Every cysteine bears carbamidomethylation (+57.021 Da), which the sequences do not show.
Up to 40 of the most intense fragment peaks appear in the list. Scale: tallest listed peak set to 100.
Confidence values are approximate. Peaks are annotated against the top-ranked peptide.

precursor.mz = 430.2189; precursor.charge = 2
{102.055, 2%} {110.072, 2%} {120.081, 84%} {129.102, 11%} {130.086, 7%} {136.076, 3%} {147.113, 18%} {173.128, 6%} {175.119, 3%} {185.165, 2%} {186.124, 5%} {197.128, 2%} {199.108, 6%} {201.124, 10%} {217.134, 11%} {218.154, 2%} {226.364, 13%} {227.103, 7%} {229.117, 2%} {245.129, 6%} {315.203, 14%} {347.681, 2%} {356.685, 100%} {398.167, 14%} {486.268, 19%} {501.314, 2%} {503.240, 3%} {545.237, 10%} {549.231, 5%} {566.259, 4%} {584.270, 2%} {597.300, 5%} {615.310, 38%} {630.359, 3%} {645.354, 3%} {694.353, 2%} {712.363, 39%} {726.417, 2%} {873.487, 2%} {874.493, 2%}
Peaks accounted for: 147.113 is y1 +K | 315.203 is y3 +PA | 486.268 is y5 +GN | 615.310 is y6 +E | 712.363 is y7 +P | 356.685 is y7++ | 245.129 is b2 +FP | 545.237 is b5 +EGN | 129.102 is y1-H2O | 130.086 is y1-NH3 | 201.124 is y2-NH3 | 597.300 is y6-H2O | 694.353 is y7-H2O | 347.681 is y7-H2O++ | 217.134 is a2 | 199.108 is internal PE-CO | 227.103 is internal PE | 398.167 is internal PEGN | 566.259 is internal PEGNPA | 102.055 is Imm-E | 120.081 is Imm-F
Proposed peptide: FPEGNPAK
Confidence: 99%
Formula: C39H58N10O12 | Calculated monoisotopic mass: 858.4236 Da | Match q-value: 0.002 | Protein: Unconventional myosin-Ib (MYO1B, O43795) | Termini: one end was not made by the enzyme

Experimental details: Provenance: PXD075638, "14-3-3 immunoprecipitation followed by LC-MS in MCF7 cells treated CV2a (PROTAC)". The sample analysed here came from Homo sapiens. Cleaved with trypsin. Tandem mass spectra were obtained on Orbitrap Exploris 480 by means of HCD fragmentation.